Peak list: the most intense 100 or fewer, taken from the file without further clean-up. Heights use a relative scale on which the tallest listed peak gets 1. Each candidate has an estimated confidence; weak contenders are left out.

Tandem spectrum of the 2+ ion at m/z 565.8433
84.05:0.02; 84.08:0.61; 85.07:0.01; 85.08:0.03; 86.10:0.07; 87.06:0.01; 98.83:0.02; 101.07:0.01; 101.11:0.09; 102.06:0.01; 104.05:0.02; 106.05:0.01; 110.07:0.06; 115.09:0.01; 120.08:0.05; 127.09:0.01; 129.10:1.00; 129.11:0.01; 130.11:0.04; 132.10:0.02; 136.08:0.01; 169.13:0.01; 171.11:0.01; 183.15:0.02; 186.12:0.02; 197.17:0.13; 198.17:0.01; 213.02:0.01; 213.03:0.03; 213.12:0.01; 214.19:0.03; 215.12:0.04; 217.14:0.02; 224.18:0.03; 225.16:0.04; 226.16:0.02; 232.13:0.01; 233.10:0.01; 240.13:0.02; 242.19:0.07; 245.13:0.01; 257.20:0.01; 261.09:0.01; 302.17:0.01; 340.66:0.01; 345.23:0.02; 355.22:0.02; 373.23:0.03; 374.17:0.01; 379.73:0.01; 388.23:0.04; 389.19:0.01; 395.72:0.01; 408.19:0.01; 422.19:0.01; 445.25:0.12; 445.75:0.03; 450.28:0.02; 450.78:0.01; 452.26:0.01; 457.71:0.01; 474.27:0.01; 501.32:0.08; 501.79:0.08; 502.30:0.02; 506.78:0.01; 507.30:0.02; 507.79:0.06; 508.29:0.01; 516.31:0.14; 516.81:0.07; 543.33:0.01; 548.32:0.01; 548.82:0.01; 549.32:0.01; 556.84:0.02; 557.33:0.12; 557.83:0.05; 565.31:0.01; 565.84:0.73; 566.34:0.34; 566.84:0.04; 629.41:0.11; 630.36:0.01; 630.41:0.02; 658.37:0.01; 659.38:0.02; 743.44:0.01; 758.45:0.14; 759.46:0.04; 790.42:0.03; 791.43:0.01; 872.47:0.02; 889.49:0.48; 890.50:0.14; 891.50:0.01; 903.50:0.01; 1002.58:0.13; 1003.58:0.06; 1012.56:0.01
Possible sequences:
1. KIMEKIRNV (99%)
PTMs: none
Calculated monoisotopic mass: 1129.6641 Da
Bonds covered: 8 of 8
Observed mass: 1129.672 Da
Stretches of unproven order: none
Peak identities: 565.84: prec(2+), 84.08: imm K-NH3, 889.49: y7, 566.34: prec(2+)+i, 890.50: y7+i, 758.45: y6, 1002.58: y8, 445.25: y7(2+), 557.33: prec-NH3(2+), 629.41: y5, 101.11: a1, 501.32: y4, 501.79: y8(2+), 86.10: imm L/I, 242.19: b2, 1003.58: y8+i, 557.83: prec-NH3(2+)+i, 388.23: y3, 759.46: y6+i, 225.16: b2-NH3, 566.84: prec(2+)+2i, 224.18: b2-H2O, 214.19: a2, 445.75: y7(2+)+i, 373.23: b3, 85.08: imm K-NH3+i, 355.22: b3-H2O, 630.41: y5+i, 217.14: internal IM-CO, 84.05: imm E-H2O, 556.84: prec-H2O(2+), 450.28: b7(2+), 502.30: y8(2+)+i, 507.30: b8(2+), 104.05: imm M, 345.23: a3, 872.47: y7-NH3, 891.50: y7+2i, 261.09: internal ME, 102.06: imm E, 374.17: internal IME, 245.13: internal IM, 630.36: b5, 450.78: b7(2+)+i, 233.10: internal ME-CO, 743.44: b6, 389.19: internal MEK, 379.73: y6(2+), 232.13: y2, 129.11: imm R, 87.06: imm N

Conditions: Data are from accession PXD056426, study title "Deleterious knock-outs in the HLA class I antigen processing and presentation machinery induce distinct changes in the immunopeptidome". This sample is of Homo sapiens origin. Sample details: strain: HAP1; material: cultured cells; extract: HLA class I immunopeptides (W6/32 immunoprecipitation). Protease digestion: not performed. The spectra come from Q Exactive HF, and fragmentation was by HCD.